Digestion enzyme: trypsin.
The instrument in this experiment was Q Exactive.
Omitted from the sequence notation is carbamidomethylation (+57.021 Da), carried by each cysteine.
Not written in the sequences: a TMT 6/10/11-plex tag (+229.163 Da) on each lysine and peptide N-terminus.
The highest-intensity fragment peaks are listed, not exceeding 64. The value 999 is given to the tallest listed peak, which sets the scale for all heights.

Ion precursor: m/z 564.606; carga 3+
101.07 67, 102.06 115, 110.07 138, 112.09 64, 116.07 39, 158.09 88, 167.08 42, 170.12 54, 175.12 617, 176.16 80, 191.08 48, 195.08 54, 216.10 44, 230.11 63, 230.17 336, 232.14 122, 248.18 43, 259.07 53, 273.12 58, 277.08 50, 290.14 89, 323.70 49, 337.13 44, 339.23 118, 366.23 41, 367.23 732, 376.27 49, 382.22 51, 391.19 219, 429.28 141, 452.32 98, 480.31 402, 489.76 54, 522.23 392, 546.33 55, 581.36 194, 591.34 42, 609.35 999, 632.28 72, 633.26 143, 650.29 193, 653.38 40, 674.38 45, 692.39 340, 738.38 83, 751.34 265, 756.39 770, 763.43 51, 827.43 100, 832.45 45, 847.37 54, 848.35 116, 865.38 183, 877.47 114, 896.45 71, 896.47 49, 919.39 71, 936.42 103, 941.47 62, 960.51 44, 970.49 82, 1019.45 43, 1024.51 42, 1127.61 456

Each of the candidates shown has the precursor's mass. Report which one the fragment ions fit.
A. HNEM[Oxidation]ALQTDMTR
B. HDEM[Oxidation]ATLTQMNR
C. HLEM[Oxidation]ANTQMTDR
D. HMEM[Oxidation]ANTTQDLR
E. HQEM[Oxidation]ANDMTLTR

Final answer: C, HLEM[Oxidation]ANTQMTDR. Matched ions (b and y): 5 for A, 2 for B, 14 for C, 2 for D and 2 for E.

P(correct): 0.99
Labelled peaks:
mz,ion
175.12,y_1
290.14,y_2
391.19,y_3
522.23,y_4
650.29,y_5
751.34,y_6
865.38,y_7
936.42,y_8
367.23,b_1
480.31,b_2
609.35,b_3
756.39,b_4
827.43,b_5
941.47,b_6
158.09,y_1-NH3
273.12,y_2-NH3
632.28,y_5-H2O
633.26,y_5-NH3
847.37,y_7-H2O
848.35,y_7-NH3
919.39,y_8-NH3
1019.45,y_9-CH4SO
591.34,b_3-H2O
692.39,b_4-CH4SO
738.38,b_4-H2O
763.43,b_5-CH4SO
877.47,b_6-CH4SO
1024.51,b_7-H2O
339.23,a_1
452.32,a_2
581.36,a_3
216.10,NT internal
230.11,TQ internal
259.07,EM[Oxidation]-H2O internal
277.08,EM[Oxidation] internal
101.07,Q immonium
102.06,E immonium
110.07,H immonium
112.09,R-NH3 immonium
230.17,cleaved tag